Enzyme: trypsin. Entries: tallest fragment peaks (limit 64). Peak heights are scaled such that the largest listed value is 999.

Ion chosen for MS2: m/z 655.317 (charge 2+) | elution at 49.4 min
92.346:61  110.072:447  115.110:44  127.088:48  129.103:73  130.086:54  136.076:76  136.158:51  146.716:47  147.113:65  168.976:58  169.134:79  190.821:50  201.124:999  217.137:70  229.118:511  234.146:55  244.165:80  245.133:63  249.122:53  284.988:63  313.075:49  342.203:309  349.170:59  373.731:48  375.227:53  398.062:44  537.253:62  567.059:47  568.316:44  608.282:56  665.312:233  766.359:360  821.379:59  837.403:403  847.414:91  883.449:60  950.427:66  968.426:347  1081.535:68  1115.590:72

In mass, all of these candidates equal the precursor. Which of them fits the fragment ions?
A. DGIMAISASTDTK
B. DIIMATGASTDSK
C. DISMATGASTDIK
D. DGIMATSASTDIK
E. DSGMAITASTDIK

Result: B, DIIMATGASTDSK.

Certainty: 99%
Fragment matches: 129.103 [y1-H2O] | 130.086 [y1-NH3] | 147.113 [y1] | 201.124 [a2] | 217.137 [internal IM-CO] | 229.118 [b2] | 234.146 [y2] | 245.133 [internal IM] | 342.203 [b3] | 349.170 [y3] | 537.253 [y5] | 608.282 [y6] | 665.312 [y7] | 766.359 [y8] | 837.403 [y9] | 950.427 [y10-H2O] | 968.426 [y10] | 1081.535 [y11]